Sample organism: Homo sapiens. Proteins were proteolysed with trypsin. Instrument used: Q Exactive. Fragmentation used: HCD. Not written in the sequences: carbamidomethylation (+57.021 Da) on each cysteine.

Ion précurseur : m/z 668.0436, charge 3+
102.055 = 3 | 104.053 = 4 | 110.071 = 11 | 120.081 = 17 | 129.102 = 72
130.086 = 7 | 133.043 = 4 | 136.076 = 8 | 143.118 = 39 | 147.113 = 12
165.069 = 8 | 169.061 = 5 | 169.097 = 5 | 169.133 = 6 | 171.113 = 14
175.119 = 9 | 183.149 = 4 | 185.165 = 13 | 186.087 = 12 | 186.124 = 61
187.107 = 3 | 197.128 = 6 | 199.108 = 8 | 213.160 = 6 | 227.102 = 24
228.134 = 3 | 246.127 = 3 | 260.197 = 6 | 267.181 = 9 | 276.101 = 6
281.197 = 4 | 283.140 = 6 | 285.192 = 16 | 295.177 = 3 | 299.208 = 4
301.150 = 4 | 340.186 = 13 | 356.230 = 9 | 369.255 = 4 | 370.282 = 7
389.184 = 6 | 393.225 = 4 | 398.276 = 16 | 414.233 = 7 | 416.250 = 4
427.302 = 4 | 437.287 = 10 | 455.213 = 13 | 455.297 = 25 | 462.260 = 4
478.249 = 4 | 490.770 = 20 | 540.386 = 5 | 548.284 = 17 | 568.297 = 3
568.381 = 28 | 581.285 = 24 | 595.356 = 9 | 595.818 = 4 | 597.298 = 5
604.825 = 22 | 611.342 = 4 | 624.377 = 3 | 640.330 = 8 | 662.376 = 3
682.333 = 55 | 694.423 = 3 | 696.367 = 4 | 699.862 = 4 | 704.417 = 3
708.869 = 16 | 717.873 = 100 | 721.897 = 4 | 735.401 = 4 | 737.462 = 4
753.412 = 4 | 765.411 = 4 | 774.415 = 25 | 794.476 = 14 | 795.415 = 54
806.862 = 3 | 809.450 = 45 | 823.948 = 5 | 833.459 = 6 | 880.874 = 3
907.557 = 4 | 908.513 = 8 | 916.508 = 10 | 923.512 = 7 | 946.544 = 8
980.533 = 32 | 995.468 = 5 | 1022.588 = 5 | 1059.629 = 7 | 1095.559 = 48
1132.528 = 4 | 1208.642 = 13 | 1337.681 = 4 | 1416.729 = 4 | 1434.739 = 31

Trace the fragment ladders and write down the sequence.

With m/z 668.0436 and charge 3+, the precursor has a neutral mass of 2001.109 Da.

The y series is read from the C-terminus and starts from water plus a proton (19.018):
y1 175.119: +156.101 = R
y3 393.225: +218.106 = a gap that may be A + F (this step gives no order)
y5 581.285: +188.060 = a gap that may be G + M, or S + T (this step gives no order)
y6 682.333: +101.048 = T
y7 795.415: +113.082 = L/I
y8 923.512: +128.097 = K
y9 980.533: +57.021 = G
y10 1095.559: +115.026 = a mass that would fit D
y11 1208.642: +113.083 = L/I
y12 1337.681: +129.039 = E
y13 1434.739: +97.058 = P
Last y -> MH+ (whole peptide): 567.38 = an unassigned stretch

We read the b series from the N-terminus, starting from a proton (1.007):
b2 171.113: +170.106 = a gap that may be A + V, or G + L/I (this step gives no order)
b3 228.134: +57.021 = G
b4 356.230: +128.096 = K
b5 455.297: +99.067 = V
b6 568.381: +113.084 = L/I
b8 794.476: +226.095 = a gap that may be E + P (this step gives no order)
b9 907.557: +113.081 = L/I
b10 1022.588: +115.031 = a mass that would fit D

That gives (170.106 Da)GKVLPEL(115.031 Da)GKLT(188.060 Da)(218.106 Da)R; these steps do not settle the rest. I and L are not distinguished.

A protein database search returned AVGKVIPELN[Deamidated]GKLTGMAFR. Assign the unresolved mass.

AV weighs 170.106, for the gap of 170.106.
N[Deamidated] weighs 115.027, for the gap of 115.031.
GM weighs 188.062, for the gap of 188.060.
AF weighs 218.106, for the gap of 218.106.
The whole peptide comes to 2001.108 Da, against 2001.109 measured.

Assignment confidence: 99%
Fragment matches:
| m/z | ion |
|---|---|
| 175.119 | y1 |
| 393.225 | y3 |
| 581.285 | y5 |
| 682.333 | y6 |
| 795.415 | y7 |
| 923.512 | y8 |
| 462.260 | y8++ |
| 980.533 | y9 |
| 490.770 | y9++ |
| 1095.559 | y10 |
| 548.284 | y10++ |
| 1208.642 | y11 |
| 604.825 | y11++ |
| 1337.681 | y12 |
| 1434.739 | y13 |
| 717.873 | y13++ |
| 774.415 | y14++ |
| 823.948 | y15++ |
| 916.508 | y17++ |
| 611.342 | y17+++ |
| 171.113 | b2 |
| 228.134 | b3 |
| 356.230 | b4 |
| 455.297 | b5 |
| 568.381 | b6 |
| 794.476 | b8 |
| 907.557 | b9 |
| 1022.588 | b10 |
| 595.818 | y11-H2O++ |
| 1416.729 | y13-H2O |
| 708.869 | y13-H2O++ |
| 765.411 | y14-H2O++ |
| 437.287 | b5-H2O |
| 595.356 | b12-H2O++ |
| 143.118 | a2 |
| 427.302 | a5 |
| 540.386 | a6 |
| 185.165 | int VI-CO |
| 186.124 | int GK |
| 199.108 | int PE-CO |
| 213.160 | int VI |
| 227.102 | int PE |
| 285.192 | int VGK |
| 299.208 | int GKL |
| 301.150 | int N[Deamidated]GK |
| 340.186 | int IPE |
| 398.276 | int GKVI |
| 414.233 | int LN[Deamidated]GK |
| 455.213 | int PELN[Deamidated] |
| 640.330 | int PELN[Deamidated]GK |
| 102.055 | imm(E) |
| 104.053 | imm(M) |
| 120.081 | imm(F) |